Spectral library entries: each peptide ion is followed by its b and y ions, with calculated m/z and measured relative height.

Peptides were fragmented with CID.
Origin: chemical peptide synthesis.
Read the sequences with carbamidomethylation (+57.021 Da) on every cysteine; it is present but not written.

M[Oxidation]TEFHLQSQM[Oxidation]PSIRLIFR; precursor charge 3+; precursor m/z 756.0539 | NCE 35
(218.139,1) <y3²⁺>
(249.090,2) <b2>
(322.187,1) <y2>
(352.732,1) <y5²⁺>
(378.133,3) <b3>
(388.176,2) <b6²⁺>
(409.274,3) <y6²⁺>
(435.271,2) <y3>
(452.205,2) <b7²⁺>
(501.316,6) <y8²⁺>
(525.201,12) <b4>
(548.355,2) <y4>
(559.750,4) <b9²⁺>
(662.260,17) <b5>
(681.794,13) <b11²⁺>
(682.379,11) <y11²⁺>
(704.457,24) <y5>
(746.409,100) <y12²⁺>
(775.344,5) <b6>
(781.853,4) <b13²⁺>
(802.951,26) <y13²⁺>
(817.541,5) <y6>
(859.903,2) <b14²⁺>
(871.480,26) <y14²⁺>
(903.403,5) <b7>
(916.445,3) <b15²⁺>
(945.014,11) <y15²⁺>
(972.987,2) <b16²⁺>
(990.435,5) <b8>
(1001.625,9) <y8>
(1009.536,12) <y16²⁺>
(1046.521,11) <b17²⁺>
(1060.059,8) <y17²⁺>
(1118.494,2) <b9>
(1148.661,1) <y9>
(1265.529,3) <b10>
(1276.719,1) <y10>
(1363.751,3) <y11>
(1562.698,1) <b13>
(1741.953,1) <y14>

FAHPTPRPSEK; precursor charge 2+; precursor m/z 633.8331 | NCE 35
(219.113,1) <b2>
(276.155,1) <y2>
(326.166,1) <b6²⁺>
(356.172,40) <b3>
(357.201,8) <y6²⁺>
(363.187,1) <y3>
(404.217,1) <b7²⁺>
(452.743,2) <b8²⁺>
(453.224,2) <b4>
(456.251,10) <y8²⁺>
(460.240,4) <y4>
(496.259,1) <b9²⁺>
(524.780,68) <y9²⁺>
(554.272,5) <b5>
(560.299,8) <y10²⁺>
(616.341,35) <y5>
(651.325,4) <b6>
(713.394,7) <y6>
(807.426,6) <b7>
(814.442,5) <y7>
(911.495,100) <y8>
(991.511,2) <b9>
(1048.553,2) <y9>
(1119.591,5) <y10>
(1120.553,4) <b10>

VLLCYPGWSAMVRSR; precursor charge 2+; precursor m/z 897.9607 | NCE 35
(262.151,1) <y2>
(326.244,21) <b3>
(418.252,30) <y3>
(486.274,28) <b4>
(517.320,21) <y4>
(525.269,10) <y9²⁺>
(573.795,71) <y10²⁺>
(648.361,19) <y5>
(649.338,42) <b5>
(655.327,51) <y11²⁺>
(719.398,100) <y6>
(735.342,77) <y12²⁺>
(746.391,58) <b6>
(767.389,86) <b13²⁺>
(791.885,96) <y13²⁺>
(806.430,100) <y7>
(810.905,72) <b14²⁺>
(989.491,16) <b8>
(1049.531,12) <y9>
(1076.523,15) <b9>
(1146.584,84) <y10>
(1147.560,25) <b10>
(1278.601,2) <b11>
(1377.669,9) <b12>
(1469.678,12) <y12>
(1533.771,30) <b13>
(1582.762,1) <y13>
(1620.802,40) <b14>
(1695.846,2) <y14>

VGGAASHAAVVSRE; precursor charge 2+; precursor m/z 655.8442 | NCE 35
(214.119,2) <b3>
(285.156,3) <b4>
(304.162,5) <y2>
(326.164,3) <b8²⁺>
(356.193,4) <b5>
(366.206,1) <y7²⁺>
(391.194,28) <y3>
(411.217,1) <b10²⁺>
(434.735,12) <y8²⁺>
(443.225,2) <b6>
(460.751,3) <b11²⁺>
(478.251,11) <y9²⁺>
(490.262,57) <y4>
(504.267,4) <b12²⁺>
(513.770,19) <y10²⁺>
(549.289,11) <y11²⁺>
(577.799,37) <y12²⁺>
(580.284,30) <b7>
(582.318,38) <b13²⁺>
(589.330,41) <y5>
(606.310,38) <y13²⁺>
(651.321,1) <b8>
(660.367,37) <y6>
(722.358,27) <b9>
(731.405,100) <y7>
(821.426,41) <b10>
(868.464,72) <y8>
(920.495,26) <b11>
(955.496,61) <y9>
(1007.527,3) <b12>
(1026.533,23) <y10>
(1097.570,1) <y11>
(1154.591,2) <y12>
(1163.628,1) <b13>
(1211.613,1) <y13>

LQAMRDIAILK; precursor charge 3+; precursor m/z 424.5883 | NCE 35
(147.113,1) <y1>
(187.144,1) <y3²⁺>
(222.663,1) <y4²⁺>
(242.150,13) <b2>
(260.197,1) <y2>
(279.205,1) <y5²⁺>
(300.668,1) <b5²⁺>
(313.187,2) <b3>
(358.181,2) <b6²⁺>
(373.281,2) <y3>
(414.723,8) <b7²⁺>
(414.769,8) <y7²⁺>
(444.228,4) <b4>
(444.318,4) <y4>
(450.242,1) <b8²⁺>
(480.289,6) <y8²⁺>
(506.784,2) <b9²⁺>
(515.807,100) <y9²⁺>
(557.402,2) <y5>
(563.326,2) <b10²⁺>
(579.837,42) <y10²⁺>
(600.329,1) <b5>
(672.429,1) <y6>
(715.356,1) <b6>
(828.440,1) <b7>
(828.530,1) <y7>
(899.477,1) <b8>
(1012.561,1) <b9>

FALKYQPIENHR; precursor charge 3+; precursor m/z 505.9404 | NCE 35
(156.593,1) <y2²⁺>
(175.119,2) <y1>
(213.614,2) <y3²⁺>
(219.113,15) <b2>
(278.135,2) <y4²⁺>
(312.178,3) <y2>
(312.181,3) <b5²⁺>
(332.197,3) <b3>
(334.677,1) <y5²⁺>
(376.211,8) <b6²⁺>
(383.204,41) <y6²⁺>
(424.737,18) <b7²⁺>
(426.221,17) <y3>
(447.233,1) <y7²⁺>
(460.292,2) <b4>
(481.279,8) <b8²⁺>
(528.765,7) <y8²⁺>
(545.800,2) <b9²⁺>
(555.263,78) <y4>
(592.812,18) <y9²⁺>
(602.822,1) <b10²⁺>
(623.355,3) <b5>
(649.354,100) <y10²⁺>
(668.347,10) <y5>
(671.351,3) <b11²⁺>
(684.873,33) <y11²⁺>
(751.414,35) <b6>
(765.400,21) <y6>
(848.466,1) <b7>
(893.459,1) <y7>
(961.551,1) <b8>
(1056.522,2) <y8>
(1090.593,1) <b9>
(1204.636,1) <b10>